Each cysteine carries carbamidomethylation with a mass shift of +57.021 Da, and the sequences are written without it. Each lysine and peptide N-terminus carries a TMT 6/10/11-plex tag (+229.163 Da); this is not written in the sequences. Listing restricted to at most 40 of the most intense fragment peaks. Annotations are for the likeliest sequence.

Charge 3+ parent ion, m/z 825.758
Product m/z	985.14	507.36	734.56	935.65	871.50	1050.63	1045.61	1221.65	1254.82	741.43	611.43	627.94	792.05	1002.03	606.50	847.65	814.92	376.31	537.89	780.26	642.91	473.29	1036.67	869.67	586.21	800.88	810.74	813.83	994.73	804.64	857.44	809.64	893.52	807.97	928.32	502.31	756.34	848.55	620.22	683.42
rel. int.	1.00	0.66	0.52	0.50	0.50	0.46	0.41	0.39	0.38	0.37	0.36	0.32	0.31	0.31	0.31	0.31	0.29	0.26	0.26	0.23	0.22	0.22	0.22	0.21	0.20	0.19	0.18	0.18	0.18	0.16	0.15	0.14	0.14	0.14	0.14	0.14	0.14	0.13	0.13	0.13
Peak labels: 376.31 = y(1); 502.31 = b(6)++; 507.36 = y(2); 537.89 = b(7)++; 606.50 = y(3); 611.43 = b(8)++; 627.94 = y(8)++; 734.56 = y(4); 741.43 = b(10)++ or b(4); 810.74 = y(11)++; 814.92 = b(11)++; 847.65 = y(5); 848.55 = y(5) isotope; 871.50 = b(12)++; 935.65 = b(13)++; 985.14 = b(14)++; 994.73 = y(6); 1050.63 = b(15)++; 1221.65 = b(8); 1254.82 = y(8)
Leading candidate: HNIM[+15.9949]DFAM[+15.9949]PYFIQVMK, high, 99%
Formula: C108[13C]8H177N23[15N]2O28S3
Cleavages seen: 10 of 15
Protein match: Clathrin heavy chain 1 (CLTC, Q00610)
Location: 1589-1604
Species: Homo sapiens
Observed mass: 2474.252 Da
Stretches of unproven order: H1-D5, P9-Y10

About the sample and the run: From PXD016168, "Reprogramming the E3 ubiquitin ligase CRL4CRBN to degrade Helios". Material from Homo sapiens was analysed. Sample conditions: run type: fraction series; strain: Jurkat; material: cells; health: T-cell acute lymphoblastic leukemia cell line; time: 4 hours; tmt channels: vehicle (DMSO) x3, ALV1 1 µM, ALV2 1 µM; fraction: 16. Protease: trypsin. The mass spectrometer used was Orbitrap Fusion Lumos, with CID as the fragmentation method. Fragment tolerance: 0.5 m/z.